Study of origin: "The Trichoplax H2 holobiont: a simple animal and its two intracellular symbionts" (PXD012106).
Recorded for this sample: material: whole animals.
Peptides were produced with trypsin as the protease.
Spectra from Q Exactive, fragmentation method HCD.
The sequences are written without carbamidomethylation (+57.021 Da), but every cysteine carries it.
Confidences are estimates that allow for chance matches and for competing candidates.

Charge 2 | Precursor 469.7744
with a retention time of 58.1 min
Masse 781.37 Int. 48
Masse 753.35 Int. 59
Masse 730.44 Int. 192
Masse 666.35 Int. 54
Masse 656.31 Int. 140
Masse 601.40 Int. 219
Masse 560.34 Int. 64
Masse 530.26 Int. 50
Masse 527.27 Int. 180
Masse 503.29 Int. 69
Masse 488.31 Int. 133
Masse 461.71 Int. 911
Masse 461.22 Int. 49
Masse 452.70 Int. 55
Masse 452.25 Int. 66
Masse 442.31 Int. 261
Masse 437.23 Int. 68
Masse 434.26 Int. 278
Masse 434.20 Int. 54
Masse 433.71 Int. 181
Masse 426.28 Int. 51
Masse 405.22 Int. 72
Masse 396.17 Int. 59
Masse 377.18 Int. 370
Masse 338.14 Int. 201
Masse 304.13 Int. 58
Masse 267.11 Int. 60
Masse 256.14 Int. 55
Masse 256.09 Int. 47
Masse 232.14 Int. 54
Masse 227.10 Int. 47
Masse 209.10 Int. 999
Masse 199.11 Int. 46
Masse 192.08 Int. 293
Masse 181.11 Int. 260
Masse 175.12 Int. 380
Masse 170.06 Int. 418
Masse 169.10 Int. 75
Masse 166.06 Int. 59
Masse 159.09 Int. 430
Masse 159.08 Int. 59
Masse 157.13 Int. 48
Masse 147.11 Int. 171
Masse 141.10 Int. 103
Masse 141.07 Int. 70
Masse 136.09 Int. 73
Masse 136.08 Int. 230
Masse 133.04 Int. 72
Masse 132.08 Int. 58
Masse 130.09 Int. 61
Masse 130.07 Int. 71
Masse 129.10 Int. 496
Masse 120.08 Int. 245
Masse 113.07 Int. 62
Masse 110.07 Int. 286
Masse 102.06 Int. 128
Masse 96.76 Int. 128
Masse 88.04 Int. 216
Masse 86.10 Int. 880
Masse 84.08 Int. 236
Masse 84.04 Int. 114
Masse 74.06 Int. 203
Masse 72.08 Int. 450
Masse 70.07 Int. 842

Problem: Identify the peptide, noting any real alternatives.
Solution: AHEIVLTR, 99%

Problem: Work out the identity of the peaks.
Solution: b2 = 209.10, immonium L/I = 86.10, immonium V = 72.08, y1 = 175.12, immonium H = 110.07, y7(2+) = 434.26, a2 = 181.11, y5 = 601.40, immonium T = 74.06, b3 = 338.14, y6 = 730.44, y4 = 488.31, immonium E = 102.06, immonium E-H2O = 84.04

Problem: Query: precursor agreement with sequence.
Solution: Theoretical m/z 469.7745; mass error -0.3 ppm.

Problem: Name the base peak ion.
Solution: m/z 209.10 is due to b2, that is, the first 2 residues (AH), charge 1+.

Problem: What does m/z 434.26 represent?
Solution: m/z 434.26 is identified as y7(2+), representing the last 7 residues (HEIVLTR), charge 2+.